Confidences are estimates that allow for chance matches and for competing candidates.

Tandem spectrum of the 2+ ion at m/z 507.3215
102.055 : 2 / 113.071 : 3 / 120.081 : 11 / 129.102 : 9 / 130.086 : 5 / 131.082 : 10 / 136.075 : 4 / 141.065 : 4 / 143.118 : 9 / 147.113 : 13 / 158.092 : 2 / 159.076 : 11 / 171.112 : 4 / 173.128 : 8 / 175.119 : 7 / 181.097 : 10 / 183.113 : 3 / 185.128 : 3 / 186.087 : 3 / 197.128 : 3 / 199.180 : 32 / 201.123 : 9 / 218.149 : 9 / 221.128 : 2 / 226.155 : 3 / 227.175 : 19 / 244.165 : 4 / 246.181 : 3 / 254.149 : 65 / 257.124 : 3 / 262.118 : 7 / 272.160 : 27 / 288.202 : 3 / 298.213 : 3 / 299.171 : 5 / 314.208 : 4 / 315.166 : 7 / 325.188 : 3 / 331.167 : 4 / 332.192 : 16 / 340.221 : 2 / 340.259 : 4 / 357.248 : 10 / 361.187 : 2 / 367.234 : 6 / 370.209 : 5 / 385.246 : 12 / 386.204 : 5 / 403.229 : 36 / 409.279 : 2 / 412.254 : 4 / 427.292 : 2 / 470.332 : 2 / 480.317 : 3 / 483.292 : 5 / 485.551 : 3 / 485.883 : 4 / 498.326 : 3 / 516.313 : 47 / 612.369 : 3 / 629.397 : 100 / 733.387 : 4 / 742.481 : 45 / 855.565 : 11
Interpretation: ASLILLANAK [99%]
Chemical formula: C46H84N12O13
Theoretical neutral mass: 1012.6281 Da
Error: +0.4 ppm
Bond coverage: 8 of 9
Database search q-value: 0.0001
Ions assigned: y1-H2O = 129.102, y1-NH3 = 130.086, a2 = 131.082, b2-H2O = 141.065, y1 = 147.113, int AN-CO = 158.092, b2 = 159.076, int LA = 185.128, int AN = 186.087, int LI-CO = 199.180, y2-NH3 = 201.123, y2 = 218.149, int LI = 227.175, a3 = 244.165, b3-H2O = 254.149, int ANA = 257.124, b3 = 272.160, int LLA = 298.213, int LAN = 299.171, int SLI = 314.208, y3-NH3 = 315.166, y3 = 332.192, int LIL = 340.259, a4 = 357.248, b4-H2O = 367.234, int LANA = 370.209, b4 = 385.246, y4-NH3 = 386.204, y4 = 403.229, int LLAN = 412.254, int SLIL = 427.292, a5 = 470.332, b5-H2O = 480.317, b5 = 498.326, y5 = 516.313, y6-NH3 = 612.369, y6 = 629.397, y7 = 742.481, y8 = 855.565

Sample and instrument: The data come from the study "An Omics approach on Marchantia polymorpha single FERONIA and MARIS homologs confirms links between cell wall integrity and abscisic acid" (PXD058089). This one is from Marchantia polymorpha. Sample details: run type: fraction series; material: thallus with rhizoids; pooled conditions: Tak-1, Tak-2, Mpfer-1, Mpmri-1; extract: strong cation exchange fractionation; fraction: SCX fraction 7. Digest: trypsin. Setup: Q Exactive Plus, HCD.